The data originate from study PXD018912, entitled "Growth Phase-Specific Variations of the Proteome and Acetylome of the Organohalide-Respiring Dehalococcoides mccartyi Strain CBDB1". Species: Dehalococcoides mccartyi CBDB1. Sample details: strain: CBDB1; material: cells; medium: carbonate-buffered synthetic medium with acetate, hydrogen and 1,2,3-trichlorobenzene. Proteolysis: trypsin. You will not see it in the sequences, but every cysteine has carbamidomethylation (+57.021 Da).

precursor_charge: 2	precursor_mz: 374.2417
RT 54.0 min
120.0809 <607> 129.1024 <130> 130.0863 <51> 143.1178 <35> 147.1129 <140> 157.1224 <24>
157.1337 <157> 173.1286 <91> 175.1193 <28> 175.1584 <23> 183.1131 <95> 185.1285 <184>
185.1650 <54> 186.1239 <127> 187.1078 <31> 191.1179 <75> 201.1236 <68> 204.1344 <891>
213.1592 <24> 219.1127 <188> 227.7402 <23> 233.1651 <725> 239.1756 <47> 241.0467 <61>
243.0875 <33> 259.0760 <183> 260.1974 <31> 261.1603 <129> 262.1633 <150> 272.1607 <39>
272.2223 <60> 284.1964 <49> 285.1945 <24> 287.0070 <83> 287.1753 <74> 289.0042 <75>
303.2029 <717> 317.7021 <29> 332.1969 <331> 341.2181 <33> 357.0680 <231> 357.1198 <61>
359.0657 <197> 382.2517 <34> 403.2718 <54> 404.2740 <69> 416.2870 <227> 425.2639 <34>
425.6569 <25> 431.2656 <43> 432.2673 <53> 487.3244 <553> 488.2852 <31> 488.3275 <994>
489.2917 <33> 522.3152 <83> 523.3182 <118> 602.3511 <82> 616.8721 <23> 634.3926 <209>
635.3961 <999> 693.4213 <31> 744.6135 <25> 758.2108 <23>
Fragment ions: 204.1344 y2+, 233.1651 a2+, 303.2029 y3+, 120.0809 immonium F, 487.3244 y5+, 332.1969 b3+, 416.2870 y4+, 634.3926 y6+, 219.1127 internal FA, 185.1285 internal AL, 157.1337 internal AL-CO, 147.1129 y1+, 129.1024 y1-H2O+, 261.1603 b2+, 186.1239 y2-H2O+, 191.1179 internal FA-CO, 185.1650 internal LV-CO, 130.0863 y1-NH3+, 284.1964 internal ALV, 431.2656 internal FALV, 341.2181 internal ALVG, 187.1078 y2-NH3+, 317.7021 y6++, 285.1945 y3-H2O+, 213.1592 internal LV
Suggested sequence: IFALVGK - 0.99
Mods: none
Molecular formula: C37H62N8O8
Intensity explained: 56%
Backbone bonds with an ion: 6 of 6
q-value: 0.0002
Protein match: Hydrogenase subunit HymB (cbdbA846, A0A916KMF7)
Species: Dehalococcoides mccartyi
Residues the ladder does not order: none